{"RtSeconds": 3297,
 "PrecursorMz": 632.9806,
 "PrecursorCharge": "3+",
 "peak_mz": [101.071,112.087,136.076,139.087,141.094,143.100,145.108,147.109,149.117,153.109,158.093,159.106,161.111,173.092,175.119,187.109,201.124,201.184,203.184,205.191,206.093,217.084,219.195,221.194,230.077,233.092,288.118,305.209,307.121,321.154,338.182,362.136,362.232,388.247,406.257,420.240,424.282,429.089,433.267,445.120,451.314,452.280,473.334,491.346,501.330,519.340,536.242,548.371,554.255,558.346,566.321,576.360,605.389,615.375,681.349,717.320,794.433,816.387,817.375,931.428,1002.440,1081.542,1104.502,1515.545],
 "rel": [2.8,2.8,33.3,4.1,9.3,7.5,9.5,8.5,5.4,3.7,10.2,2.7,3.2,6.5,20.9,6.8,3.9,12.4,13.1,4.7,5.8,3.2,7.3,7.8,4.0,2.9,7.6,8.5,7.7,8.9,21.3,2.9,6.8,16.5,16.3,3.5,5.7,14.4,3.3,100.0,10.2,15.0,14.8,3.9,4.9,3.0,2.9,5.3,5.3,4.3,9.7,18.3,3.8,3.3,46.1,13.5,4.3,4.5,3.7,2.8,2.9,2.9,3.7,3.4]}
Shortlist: {"(itraq8)-FNDITADVYSEYR": "99%"}
Elemental formula: C78[13C]7H125N20[15N]O28
Calculated monoisotopic mass: 1895.9208 Da
Mass error: -0.4 ppm
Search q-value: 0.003
Observed mass: 1895.920 Da
Order not fixed by the main ion series: A6-D7, S10-E11
Peak identities: 681.349: b3; 136.076: Y immonium; 338.182: y2; 175.119: y1; 452.280: b1; 717.320: y5; 158.093: y1-NH3; 566.321: b2; 321.154: y2-NH3; 305.209: whole tag; 288.118: internal TAD; 424.282: a1; 554.255: y4; 816.387: y6; 794.433: b4; 536.242: y4-H2O; 1002.440: y8; 1081.542: b7; 112.087: R-NH3 immonium

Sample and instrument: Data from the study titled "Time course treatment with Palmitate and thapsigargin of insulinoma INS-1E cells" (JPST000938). Taxonomy: Rattus rattus. Conditions of this sample: material: INS-1E insulinoma cells; strain: INS-1E. The digesting enzyme was trypsin. Acquisition details: instrument LTQ Orbitrap Velos, fragmentation HCD.